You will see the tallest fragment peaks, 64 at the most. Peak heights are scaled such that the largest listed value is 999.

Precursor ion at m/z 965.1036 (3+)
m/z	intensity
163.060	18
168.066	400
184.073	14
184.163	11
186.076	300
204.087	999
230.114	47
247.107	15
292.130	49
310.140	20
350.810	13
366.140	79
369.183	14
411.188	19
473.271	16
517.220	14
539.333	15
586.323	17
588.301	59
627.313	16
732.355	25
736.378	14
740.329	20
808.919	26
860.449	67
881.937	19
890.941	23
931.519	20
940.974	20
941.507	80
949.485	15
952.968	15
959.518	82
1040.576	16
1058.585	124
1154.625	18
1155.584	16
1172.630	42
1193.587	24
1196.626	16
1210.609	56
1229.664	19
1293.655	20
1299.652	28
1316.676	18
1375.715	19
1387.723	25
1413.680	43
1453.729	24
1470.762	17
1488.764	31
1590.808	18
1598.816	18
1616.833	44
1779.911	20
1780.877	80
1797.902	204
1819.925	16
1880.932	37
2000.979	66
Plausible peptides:
  KSASVDGSKVVN(HexNAc3Hex3)GSATQY: 90%
PTMs: an N-glycan of composition HexNAc3Hex3 on N12
Mass error: +0.7 ppm
Matched intensity: 85%
Cleavages seen: 11 of 17
Organism: Caenorhabditis elegans
Measured neutral mass: 2892.289 Da
Order not shown by the fragments: K1-V5, G7-S8, G13-S14
Peak identities: oxonium HexNAc-2H2O (168.066), oxonium HexNAc-H2O (186.076), oxonium HexNAc (204.087), TQ internal (230.114), y_2-18 (292.130), y_2 (310.140), oxonium HexHexNAc (366.140), y_3 (411.188), b_5 (473.271), b_6 (588.301), b_7-18 (627.313), b_8 (732.355), b_16-17(2+) (736.378), y_7 (740.329), b_17(2+) (808.919), b_9 (860.449), a_10 (931.519), b_10-18 (941.507), b_10 (959.518), b_11-18 (1040.576), b_11 (1058.585), b_12-18 (1154.625), b_12 (1172.630), y_12-17 (1193.587), y_12 (1210.609), b_14-17 (1299.652), b_14 (1316.676), b_15 (1387.723), b_16-18 (1470.762), b_16 (1488.764), b_17-18 (1598.816), b_17 (1616.833), Y0 (1797.902), Y1 (2000.979)

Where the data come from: Sample origin: Caenorhabditis elegans. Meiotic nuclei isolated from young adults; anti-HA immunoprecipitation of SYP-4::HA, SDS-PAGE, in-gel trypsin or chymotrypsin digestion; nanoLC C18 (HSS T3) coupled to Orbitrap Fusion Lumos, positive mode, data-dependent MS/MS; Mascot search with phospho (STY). The sample: strain: syp-4::ha(ie29); gfp::cosa-1(meIs8); genotype: HA-tagged SYP-4, GFP-tagged COSA-1; material: meiotic nuclei from germline; time: young adult (48 hours after L1); medium: peptone-enriched nematode growth medium with E. coli OP50; treatment: bait: anti-HA antibody (SYP-4::HA); extract: anti-HA immunoprecipitation, in-gel digestion. Enzymatic digestion was performed using chymotrypsin.